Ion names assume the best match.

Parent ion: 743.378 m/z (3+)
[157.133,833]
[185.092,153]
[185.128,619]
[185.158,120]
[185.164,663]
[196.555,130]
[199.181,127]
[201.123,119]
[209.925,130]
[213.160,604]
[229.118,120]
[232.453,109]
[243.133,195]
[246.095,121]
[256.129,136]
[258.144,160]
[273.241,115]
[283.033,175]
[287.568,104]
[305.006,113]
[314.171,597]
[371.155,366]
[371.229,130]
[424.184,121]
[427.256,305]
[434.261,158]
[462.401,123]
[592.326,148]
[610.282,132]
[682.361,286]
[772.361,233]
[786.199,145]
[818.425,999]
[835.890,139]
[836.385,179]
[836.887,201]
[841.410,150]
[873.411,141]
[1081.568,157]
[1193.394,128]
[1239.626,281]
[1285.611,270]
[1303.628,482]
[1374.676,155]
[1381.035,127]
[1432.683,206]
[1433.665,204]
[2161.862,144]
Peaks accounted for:
- y4, 434.261
- y6, 592.326
- y8, 818.425
- y12, 1285.611
- y13, 1432.683
- b2, 185.128
- b3, 314.171
- b4, 427.256
- y14-NH3++, 772.361
- y15-H2O++, 835.890
- y15-NH3++, 836.385
- a2, 157.133
- SI internal, 201.123
- IE internal, 243.133
- y15-NH3++ isotope, 836.887
Call: AIELLQQFSDQHPESASSIK [90%]
Molecular formula: C97H154N26O34
Monoisotopic mass: 2227.1121 Da
Matched intensity: 45%
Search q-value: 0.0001
Taxon: Sparus aurata

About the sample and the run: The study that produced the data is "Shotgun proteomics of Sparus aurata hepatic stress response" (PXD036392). The sample originates from Sparus aurata. The proteins were cleaved with trypsin. Instrument = Q Exactive.